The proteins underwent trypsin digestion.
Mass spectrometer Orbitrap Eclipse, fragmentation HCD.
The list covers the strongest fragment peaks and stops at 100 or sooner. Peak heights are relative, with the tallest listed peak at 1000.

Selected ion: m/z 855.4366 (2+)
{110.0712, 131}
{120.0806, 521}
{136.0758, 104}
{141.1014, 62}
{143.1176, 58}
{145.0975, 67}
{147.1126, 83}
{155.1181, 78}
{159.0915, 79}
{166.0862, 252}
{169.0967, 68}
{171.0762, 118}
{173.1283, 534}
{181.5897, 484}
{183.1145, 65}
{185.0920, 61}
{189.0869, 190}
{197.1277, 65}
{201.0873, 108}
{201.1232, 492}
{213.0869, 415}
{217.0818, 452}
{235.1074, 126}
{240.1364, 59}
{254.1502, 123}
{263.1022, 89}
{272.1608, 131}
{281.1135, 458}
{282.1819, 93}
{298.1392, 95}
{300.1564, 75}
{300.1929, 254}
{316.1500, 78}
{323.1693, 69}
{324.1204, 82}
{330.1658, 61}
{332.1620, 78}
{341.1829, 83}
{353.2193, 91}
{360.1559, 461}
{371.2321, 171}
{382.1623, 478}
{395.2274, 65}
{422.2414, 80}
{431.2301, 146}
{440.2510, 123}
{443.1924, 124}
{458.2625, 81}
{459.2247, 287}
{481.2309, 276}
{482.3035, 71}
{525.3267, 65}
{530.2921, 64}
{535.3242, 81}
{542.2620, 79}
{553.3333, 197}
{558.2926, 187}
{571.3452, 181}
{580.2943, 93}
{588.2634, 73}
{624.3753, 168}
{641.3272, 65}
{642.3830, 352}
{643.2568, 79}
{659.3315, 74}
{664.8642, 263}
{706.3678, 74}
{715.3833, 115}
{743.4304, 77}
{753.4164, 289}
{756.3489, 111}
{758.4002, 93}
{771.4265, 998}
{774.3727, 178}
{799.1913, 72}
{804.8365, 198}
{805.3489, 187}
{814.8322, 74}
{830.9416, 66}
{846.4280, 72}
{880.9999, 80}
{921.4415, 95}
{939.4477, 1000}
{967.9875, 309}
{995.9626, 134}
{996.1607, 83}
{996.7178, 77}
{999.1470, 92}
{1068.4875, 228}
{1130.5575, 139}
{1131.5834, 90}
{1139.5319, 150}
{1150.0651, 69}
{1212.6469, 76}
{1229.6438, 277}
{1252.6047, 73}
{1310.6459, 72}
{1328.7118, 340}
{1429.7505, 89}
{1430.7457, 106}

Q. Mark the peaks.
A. y1 +F 166.0862 | y2 +D 281.1135 | y3 +T 382.1623 | y4 +V 481.2309 | y5 +V 580.2943 | y8 +PDF 939.4477 | y9 +E 1068.4875 | y10 +A 1139.5319 | y11 +L 1252.6047 | b2 +SL 201.1232 | b3 +V 300.1929 | b4 +A 371.2321 | b5 +S 458.2625 | b6 +L 571.3452 | b7 +A 642.3830 | b8 +E 771.4265 | b12 1229.6438 | b13 +V 1328.7118 | b14 +T 1429.7505 | y2-18 263.1022 | y8-18 921.4415 | b2-18 183.1145 | b3-18 282.1819 | b4-18 353.2193 | b5-18 440.2510 | b6-18 553.3333 | b7-18 624.3753 | b8-18 753.4164 | a2 173.1283 | a8 743.4304 | precursor-18(2+) 846.4280 | internal-PD-28 185.0920 | internal-TD-28 189.0869 | internal-AE 201.0873 | internal-PD 213.0869 | internal-TD 217.0818 | internal-ASL-18 254.1502 | internal-ASL 272.1608 | internal-AEP 298.1392 | internal-VTD 316.1500 | internal-PDF 360.1559 | internal-PDFV 459.2247 | internal-PDFVV 558.2926 | immonium F 120.0806 | b14 13C 1430.7457

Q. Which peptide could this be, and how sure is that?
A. SLVASLAEPDFVVTDF (0.99)